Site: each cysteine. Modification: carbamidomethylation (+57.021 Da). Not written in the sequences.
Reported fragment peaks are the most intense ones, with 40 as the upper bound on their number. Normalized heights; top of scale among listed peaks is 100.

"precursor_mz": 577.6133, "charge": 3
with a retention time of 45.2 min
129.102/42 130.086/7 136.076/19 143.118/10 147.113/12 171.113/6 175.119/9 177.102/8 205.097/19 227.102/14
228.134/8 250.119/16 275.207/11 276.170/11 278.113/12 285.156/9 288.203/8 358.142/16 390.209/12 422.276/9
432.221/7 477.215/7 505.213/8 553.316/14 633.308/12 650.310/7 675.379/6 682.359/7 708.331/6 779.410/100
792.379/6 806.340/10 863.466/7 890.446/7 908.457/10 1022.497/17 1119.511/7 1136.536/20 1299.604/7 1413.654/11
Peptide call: FGINYNNEPEMFKK 0.99
PTMs: none; Molecular formula: C79H115N19O23S; Calculated mass: 1729.8134 Da; Share of listed intensity explained: 92%; Bond coverage: 13 of 13; Protein: tRNA(His) guanylyltransferase (SMACR_05003, A0A8S9A307); Taxon: Sordaria macrospora; Neutral mass: 1729.818 Da
Explained peaks: 129.102 y1-18; 130.086 y1-17; 136.076 imm Y; 143.118 internal GI-28; 147.113 y1; 171.113 internal GI; 177.102 a2; 205.097 b2; 227.102 internal EP; 228.134 internal IN; 250.119 internal NY-28; 275.207 y2; 276.170 internal FK; 278.113 internal NY; 285.156 internal GIN; 358.142 internal PEM; 390.209 y6^2+; 422.276 y3; 432.221 b4; 505.213 internal PEMF; 553.316 y4; 633.308 internal PEMFK; 650.310 y10^2+; 682.359 y5; 779.410 y6; 792.379 y13^2+; 806.340 b7-17; 890.446 y7-18; 908.457 y7; 1022.497 y8; 1119.511 y9-17; 1136.536 y9; 1299.604 y10; 1413.654 y11

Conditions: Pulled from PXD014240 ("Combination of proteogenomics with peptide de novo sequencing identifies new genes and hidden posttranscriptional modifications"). The sample was prepared from Sordaria macrospora. Conditions of this sample: strain: R19027 (wild type); genotype: wild type; genome: PRJNA391581; material: mycelium; time: 7 days; medium: BMM liquid medium; method: trypsin digestion, pH 8. Proteins were cut into peptides with trypsin.